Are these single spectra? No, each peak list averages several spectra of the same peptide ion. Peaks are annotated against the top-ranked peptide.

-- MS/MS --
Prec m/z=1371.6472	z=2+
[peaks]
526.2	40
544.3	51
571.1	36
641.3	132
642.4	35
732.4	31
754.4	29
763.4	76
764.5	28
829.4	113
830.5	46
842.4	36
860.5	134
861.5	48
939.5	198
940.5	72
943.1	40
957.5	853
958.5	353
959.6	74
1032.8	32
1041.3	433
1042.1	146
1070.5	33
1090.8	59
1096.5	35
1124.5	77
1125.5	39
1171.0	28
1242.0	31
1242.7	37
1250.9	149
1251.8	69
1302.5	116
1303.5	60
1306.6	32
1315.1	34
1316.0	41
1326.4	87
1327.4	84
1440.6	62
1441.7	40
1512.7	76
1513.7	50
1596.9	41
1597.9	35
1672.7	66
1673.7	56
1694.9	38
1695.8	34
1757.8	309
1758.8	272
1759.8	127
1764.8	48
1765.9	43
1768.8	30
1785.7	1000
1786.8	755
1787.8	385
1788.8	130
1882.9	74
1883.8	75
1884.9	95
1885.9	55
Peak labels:
- y7, 763.4
- y8 +P, 860.5
- y9 +P, 957.5
- y10 +I, 1070.5
- y14, 1596.9
- y16 +C(+57.02)Q, 1884.9
- y16 2+, 943.1
- y18 2+ +PV, 1041.3
- y19 2+ +V, 1090.8
- y21 2+ +C(+57.02)C(+57.02), 1250.9
- y22 2+ +E, 1315.1
- b10, 1302.5
- b12 +PI, 1512.7
- b13 +C(+57.02), 1672.7
- b14 +I, 1785.7
- b15 +P, 1882.9
- y8-H2O, 842.4
- y9-H2O, 939.5
- b14-NH3, 1768.8
- a14, 1757.8
- y7 isotope, 764.5
- y8 isotope, 861.5
- y9 isotope, 958.5
- b10 isotope, 1303.5
- b12 isotope, 1513.7
- y14 isotope, 1597.9
- b13 isotope, 1673.7
- b14 isotope, 1786.8
- b15 isotope, 1883.8
- y16 isotope, 1885.9
Best match: (+42.01)-AEC(+57.02)C(+57.02)VPVC(+57.02)QRPIC(+57.02)IPPPYADLGK (confident)
Mods: acetylation on the N-terminus, carbamidomethylation on C3, carbamidomethylation on C4, carbamidomethylation on C8 and carbamidomethylation on C13
Calculated monoisotopic mass: 2741.2798 Da
Matched intensity: 68%
Backbone bonds with an ion: 12 of 22
Source protein: Non-selective voltage-gated ion channel VDAC2 (Vdac2, P81155)
Residues: 2-24
Order not shown by the fragments: P6-V7, C8-Q9, P11-I12, P17-K23

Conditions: Sample source (organism): Rattus norvegicus. Peptide fragmentation: CID. Fragment masses are of low resolution, good to about 0.5 m/z.